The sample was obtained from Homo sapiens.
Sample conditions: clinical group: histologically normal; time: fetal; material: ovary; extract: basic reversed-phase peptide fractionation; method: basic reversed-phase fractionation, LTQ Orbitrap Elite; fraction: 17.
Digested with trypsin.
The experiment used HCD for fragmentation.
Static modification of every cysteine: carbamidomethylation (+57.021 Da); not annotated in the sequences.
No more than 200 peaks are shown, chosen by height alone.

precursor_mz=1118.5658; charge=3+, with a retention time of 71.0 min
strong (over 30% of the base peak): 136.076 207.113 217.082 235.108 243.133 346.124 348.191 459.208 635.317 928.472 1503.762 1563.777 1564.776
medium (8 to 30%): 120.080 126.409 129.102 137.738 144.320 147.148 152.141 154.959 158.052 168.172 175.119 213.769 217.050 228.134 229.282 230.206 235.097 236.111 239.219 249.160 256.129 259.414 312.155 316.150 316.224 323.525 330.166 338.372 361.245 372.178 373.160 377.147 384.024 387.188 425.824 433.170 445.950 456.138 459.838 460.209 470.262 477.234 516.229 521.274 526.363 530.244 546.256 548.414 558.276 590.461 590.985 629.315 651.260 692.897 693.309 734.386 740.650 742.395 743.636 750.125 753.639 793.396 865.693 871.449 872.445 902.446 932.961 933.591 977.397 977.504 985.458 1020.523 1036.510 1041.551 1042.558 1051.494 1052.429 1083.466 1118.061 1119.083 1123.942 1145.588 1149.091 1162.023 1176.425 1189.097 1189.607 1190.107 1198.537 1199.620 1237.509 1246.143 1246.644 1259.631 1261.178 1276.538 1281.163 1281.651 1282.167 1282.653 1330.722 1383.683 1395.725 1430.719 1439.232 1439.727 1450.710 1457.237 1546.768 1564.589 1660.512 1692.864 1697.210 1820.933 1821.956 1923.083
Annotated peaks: 361.245 [y3 +TIK] | 521.274 [y4 +C] | 635.317 [y5 +N] | 734.386 [y6 +V] | 871.449 [y7 +H] | 928.472 [y8 +G] | 1041.551 [y9 +L] | 1199.620 [y11 +SA] | 1563.777 [y14 +YSN] | 1145.588 [y20^2+] | 1189.097 [y21^2+ +S] | 1281.163 [y23^2+ +AI] | 235.108 [b2 +AY] | 348.191 [b3 +L] | 477.234 [b4 +E] | 693.309 [b6 +SE] | 1020.523 [b18^2+] | 129.102 [y1-H2O] | 1383.683 [y13-NH3] | 546.256 [b5-H2O] | 207.113 [a2] | 312.155 [int LES-H2O] | 316.150 [int SEV] | 330.166 [int LES] | 346.124 [int ESE] | 372.178 [int EEL] | 387.188 [int SEVA] | 459.208 [int LESE] | 470.262 [int ELVQ] | 136.076 [immonium Y] | 236.111 [b2 M+1] | 460.209 [int LESE M+1] | 872.445 [y7 M+1] | 1042.558 [y9 M+1] | 1189.607 [y21^2+ M+1] | 1190.107 [y21^2+ M+2] | 1564.776 [y14 M+1]
Hits:
#1 AYLESEVAISEELVQKYSNSALGHVNCTIK picked at isotope +1 (confidence 0.90)
PTMs: only the fixed ones | Theoretical neutral mass: 3351.6657 Da | Intensity explained: 44% | Taxon: Homo sapiens | Order not fixed by the main ion series: A1-Y2, S5-E6, A8-I9, E11-K16, Y17-S18, S20-A21, T28-K30